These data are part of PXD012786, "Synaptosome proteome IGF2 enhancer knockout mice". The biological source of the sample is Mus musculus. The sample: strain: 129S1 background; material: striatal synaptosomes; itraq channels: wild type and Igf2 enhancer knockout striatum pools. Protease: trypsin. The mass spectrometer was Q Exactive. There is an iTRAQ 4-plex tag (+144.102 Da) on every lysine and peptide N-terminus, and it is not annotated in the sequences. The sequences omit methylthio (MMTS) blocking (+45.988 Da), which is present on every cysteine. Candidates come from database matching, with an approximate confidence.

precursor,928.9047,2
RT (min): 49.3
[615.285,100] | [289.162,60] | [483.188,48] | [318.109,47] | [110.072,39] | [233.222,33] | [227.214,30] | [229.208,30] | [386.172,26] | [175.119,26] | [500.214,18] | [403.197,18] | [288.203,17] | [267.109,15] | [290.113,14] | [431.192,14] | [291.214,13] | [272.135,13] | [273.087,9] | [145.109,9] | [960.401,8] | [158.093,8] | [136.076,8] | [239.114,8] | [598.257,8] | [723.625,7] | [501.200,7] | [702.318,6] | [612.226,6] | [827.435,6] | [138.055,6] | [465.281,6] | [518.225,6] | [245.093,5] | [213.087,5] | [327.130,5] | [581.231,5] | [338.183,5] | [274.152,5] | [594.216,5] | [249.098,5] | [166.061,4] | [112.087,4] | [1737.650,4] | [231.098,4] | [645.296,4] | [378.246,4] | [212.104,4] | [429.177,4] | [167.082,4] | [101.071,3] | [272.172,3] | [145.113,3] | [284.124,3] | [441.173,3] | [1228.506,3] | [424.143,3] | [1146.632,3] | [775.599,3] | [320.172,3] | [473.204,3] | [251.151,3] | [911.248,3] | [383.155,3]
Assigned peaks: -
Possible peptides: none found